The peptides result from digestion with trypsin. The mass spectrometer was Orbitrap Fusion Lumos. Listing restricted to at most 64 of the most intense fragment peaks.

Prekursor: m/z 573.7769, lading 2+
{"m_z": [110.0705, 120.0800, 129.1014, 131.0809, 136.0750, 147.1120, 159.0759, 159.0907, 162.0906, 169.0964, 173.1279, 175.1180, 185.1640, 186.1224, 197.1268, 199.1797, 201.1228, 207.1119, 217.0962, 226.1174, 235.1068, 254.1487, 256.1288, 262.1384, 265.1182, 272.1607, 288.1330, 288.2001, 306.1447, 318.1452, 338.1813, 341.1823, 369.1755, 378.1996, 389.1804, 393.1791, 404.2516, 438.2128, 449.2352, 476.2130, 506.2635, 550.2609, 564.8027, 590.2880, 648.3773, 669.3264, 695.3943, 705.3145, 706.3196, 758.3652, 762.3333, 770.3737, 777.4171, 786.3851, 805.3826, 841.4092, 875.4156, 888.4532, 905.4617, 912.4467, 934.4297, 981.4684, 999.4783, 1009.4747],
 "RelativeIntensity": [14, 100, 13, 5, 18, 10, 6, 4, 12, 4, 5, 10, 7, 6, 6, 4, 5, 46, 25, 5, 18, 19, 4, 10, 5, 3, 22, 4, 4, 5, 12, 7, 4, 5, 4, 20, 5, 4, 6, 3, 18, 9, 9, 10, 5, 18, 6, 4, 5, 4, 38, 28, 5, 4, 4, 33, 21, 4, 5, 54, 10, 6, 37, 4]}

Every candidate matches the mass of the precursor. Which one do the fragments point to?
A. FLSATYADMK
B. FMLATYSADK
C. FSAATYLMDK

C (FSAATYLMDK).

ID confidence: 99%
Peak assignments: 120.0800 is immonium F, 129.1014 is y1-H2O, 131.0809 is internal SA-CO, 136.0750 is immonium Y, 147.1120 is y1, 159.0759 is internal SA, 207.1119 is a2, 217.0962 is b2-H2O, 235.1068 is b2, 262.1384 is y2, 265.1182 is internal TY, 288.1330 is b3-H2O, 306.1447 is b3, 378.1996 is internal TYL, 393.1791 is y3, 449.2352 is internal ATYL, 506.2635 is y4, 669.3264 is y5, 770.3737 is y6, 841.4092 is y7, 912.4467 is y8, 981.4684 is y9-H2O, 999.4783 is y9